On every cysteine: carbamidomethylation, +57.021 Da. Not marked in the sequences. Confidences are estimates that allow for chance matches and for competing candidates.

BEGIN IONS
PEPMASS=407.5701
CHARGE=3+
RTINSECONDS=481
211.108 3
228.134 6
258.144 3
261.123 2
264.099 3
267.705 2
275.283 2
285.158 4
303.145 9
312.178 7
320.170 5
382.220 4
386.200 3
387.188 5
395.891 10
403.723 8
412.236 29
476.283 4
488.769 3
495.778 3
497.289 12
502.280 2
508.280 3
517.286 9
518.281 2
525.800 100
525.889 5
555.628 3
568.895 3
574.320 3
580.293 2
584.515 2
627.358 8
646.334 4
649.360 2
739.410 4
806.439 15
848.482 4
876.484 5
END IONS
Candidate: GLGGLKSEFLK(lac)
Assignment confidence: tentative, 60%
Other possibilities: GLGGLK(lac)SEFLK (speculative, 5%)
Positional isomers that this scan does not fully resolve.
Observed mass: 1219.688 Da
Matched peaks (best match): 525.80: y9++, 412.24: y6++, 806.44: y6-NH3+, 497.29: y8++, 517.29: y9-NH3++, 403.72: y6-NH3++, 228.13: b3+, 285.16: b4+

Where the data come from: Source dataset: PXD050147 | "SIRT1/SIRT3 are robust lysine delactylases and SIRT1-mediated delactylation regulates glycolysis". Source organism: Homo sapiens. The sample: strain: HepG2; material: cells; health: hepatoblastoma; genotype: wild type; extract: lysine acetylation peptide enrichment (pan anti-Kac). Protease for the digest: trypsin. Recorded with HCD fragmentation (instrument: Q Exactive HF).